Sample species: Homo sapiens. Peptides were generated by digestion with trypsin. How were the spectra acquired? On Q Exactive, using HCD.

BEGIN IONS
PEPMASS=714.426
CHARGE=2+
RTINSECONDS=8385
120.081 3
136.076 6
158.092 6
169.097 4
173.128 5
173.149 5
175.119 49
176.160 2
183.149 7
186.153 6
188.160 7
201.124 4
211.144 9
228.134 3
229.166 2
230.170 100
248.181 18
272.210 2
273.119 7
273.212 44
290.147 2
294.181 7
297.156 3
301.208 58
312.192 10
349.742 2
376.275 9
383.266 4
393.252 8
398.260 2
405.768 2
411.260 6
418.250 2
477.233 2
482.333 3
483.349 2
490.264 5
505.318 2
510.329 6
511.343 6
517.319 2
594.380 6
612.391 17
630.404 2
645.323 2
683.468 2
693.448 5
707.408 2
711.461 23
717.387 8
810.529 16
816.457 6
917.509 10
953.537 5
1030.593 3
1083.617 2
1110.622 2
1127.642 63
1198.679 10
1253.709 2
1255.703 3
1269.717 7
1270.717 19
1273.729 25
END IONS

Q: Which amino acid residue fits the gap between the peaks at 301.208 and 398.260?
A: The gap equals 97.052 and corresponds to proline (P), which has a residue mass of 97.053.

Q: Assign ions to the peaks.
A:
* 175.119 = y1 +R
* 290.147 = y2 +D
* 490.264 = y4 +SI
* 717.387 = y6 +VQ
* 816.457 = y7 +V
* 917.509 = y8 +T
* 1030.593 = y9 +L
* 1127.642 = y10 +P
* 301.208 = b1 +[TMT6plex]-A
* 398.260 = b2 +P
* 511.343 = b3 +L
* 612.391 = b4 +T
* 711.461 = b5 +V
* 810.529 = b6 +V
* 158.092 = y1-NH3
* 273.119 = y2-NH3
* 1110.622 = y10-NH3
* 594.380 = b4-H2O
* 693.448 = b5-H2O
* 273.212 = a1
* 483.349 = a3
* 683.468 = a5
* 173.128 = int. TV-CO
* 183.149 = int. PL-CO
* 201.124 = int. TV
* 211.144 = int. PL
* 228.134 = int. VQ
* 294.181 = int. PLT-H2O
* 312.192 = int. PLT
* 411.260 = int. PLTV
* 510.329 = int. PLTVV
* 230.170 = intact tag

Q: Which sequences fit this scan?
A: [TMT6plex]-APLTVVQSIDR, probability 99%

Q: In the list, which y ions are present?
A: y1, y2, y4, y6, y7, y8, y9 and y10.